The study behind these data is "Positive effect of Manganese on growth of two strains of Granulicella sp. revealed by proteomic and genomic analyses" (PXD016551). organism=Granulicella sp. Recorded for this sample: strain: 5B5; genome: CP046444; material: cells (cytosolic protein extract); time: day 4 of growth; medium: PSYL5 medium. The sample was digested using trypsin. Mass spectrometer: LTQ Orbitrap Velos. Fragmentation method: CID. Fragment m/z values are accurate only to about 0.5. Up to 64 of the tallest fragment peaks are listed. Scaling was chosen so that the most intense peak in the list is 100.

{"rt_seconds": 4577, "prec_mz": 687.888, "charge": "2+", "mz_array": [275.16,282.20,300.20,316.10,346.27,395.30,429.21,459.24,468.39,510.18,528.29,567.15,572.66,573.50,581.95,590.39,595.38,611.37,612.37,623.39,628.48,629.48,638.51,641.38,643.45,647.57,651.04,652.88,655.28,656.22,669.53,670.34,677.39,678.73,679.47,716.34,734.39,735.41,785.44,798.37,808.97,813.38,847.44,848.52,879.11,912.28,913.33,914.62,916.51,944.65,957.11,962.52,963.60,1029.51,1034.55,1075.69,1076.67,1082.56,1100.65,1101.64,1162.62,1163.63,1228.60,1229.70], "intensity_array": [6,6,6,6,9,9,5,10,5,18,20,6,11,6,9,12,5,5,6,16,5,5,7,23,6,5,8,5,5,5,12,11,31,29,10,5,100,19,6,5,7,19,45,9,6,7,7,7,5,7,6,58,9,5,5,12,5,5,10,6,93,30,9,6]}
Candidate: none found